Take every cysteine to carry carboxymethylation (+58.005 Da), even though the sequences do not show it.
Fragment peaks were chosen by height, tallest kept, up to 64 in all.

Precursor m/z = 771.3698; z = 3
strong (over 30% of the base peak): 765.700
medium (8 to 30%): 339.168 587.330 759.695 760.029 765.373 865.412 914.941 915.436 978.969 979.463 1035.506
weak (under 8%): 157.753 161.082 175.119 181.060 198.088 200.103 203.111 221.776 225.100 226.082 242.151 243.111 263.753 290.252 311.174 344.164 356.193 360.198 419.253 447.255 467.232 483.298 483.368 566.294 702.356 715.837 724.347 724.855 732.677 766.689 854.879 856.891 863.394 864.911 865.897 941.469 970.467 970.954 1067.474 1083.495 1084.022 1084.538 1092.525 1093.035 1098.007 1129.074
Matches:
1) QNLQVQLAAIQSDYDNLNAR plus a calcium ion in place of two protons (+37.947 Da), site not determined | 40%
Marked peaks: precursor-NH3+++ 765.700; precursor-H2O+++ 765.373; y5 587.330; y17++ isotope 979.463; y7 865.412; y18++ 1035.506; y16++ isotope 915.436; y16++ 914.941; y17++ 978.969; b3-NH3 339.168; y19++ isotope 1093.035; y1 175.119; b2 243.111; b3 356.193; b5-NH3 566.294; b4-NH3 467.232; y19-NH3++ 1084.022; y15-NH3++ 856.891; y19++ 1092.525; y6 702.356; b2-H2O 225.100; y3 360.198; b2-NH3 226.082; LQ internal 242.151; y19-H2O++ 1083.495

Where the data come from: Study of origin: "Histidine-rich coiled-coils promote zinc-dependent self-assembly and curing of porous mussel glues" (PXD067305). This one is from Mytilus edulis. Digestion was done with trypsin. Which instrument? Orbitrap Fusion.